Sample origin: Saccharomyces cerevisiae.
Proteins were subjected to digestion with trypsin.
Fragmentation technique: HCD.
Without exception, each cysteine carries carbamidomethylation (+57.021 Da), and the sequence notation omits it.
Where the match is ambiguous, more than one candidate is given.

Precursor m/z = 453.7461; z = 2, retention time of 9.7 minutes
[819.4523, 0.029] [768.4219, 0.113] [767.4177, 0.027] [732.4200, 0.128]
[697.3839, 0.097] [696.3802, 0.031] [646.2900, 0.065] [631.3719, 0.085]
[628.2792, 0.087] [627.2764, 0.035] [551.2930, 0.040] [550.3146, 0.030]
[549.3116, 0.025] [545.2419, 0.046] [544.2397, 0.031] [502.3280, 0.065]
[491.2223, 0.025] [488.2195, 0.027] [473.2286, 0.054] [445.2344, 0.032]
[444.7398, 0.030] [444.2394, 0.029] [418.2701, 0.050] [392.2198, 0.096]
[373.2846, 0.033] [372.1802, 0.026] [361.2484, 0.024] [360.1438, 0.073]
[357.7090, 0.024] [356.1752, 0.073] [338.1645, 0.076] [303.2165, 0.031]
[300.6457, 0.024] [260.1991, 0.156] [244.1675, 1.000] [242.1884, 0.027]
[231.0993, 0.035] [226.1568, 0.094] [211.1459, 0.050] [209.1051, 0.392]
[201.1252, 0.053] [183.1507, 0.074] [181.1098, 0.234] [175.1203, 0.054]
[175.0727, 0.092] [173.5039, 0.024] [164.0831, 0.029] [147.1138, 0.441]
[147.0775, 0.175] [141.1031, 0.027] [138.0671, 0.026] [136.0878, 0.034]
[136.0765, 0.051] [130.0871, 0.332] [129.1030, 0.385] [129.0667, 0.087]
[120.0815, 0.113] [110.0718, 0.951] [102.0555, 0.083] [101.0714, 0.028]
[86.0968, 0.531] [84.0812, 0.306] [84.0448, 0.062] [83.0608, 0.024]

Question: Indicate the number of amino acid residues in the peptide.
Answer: 8 amino acid residues.

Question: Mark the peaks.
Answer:
y1 +K 147.1138
y2 +I 260.1991
y3 +L 373.2846
y4 +E 502.3280
y5 +E 631.3719
y6 +T 732.4200
y7 +S 819.4523
b2 +SS 175.0727
y1-H2O 129.1030
y1-NH3 130.0871
y2-H2O 242.1884
y6-H2O^2+ 357.7090
a2 147.0775
precursor-H2O^2+ 444.7398
precursor-NH3^2+ 445.2344
int(TEE) 360.1438
int(EEL) 372.1802
int(TEEL) 473.2286
immonium E-H2O 84.0448
immonium K-NH3 84.0812
immonium L/I 86.0968
immonium E 102.0555

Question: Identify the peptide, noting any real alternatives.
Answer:
1) SSTEELIK	very strong, 99%

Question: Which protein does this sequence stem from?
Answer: Translation initiation factor eIF2B subunit alpha (GCN3, P14741), residues 51 to 58.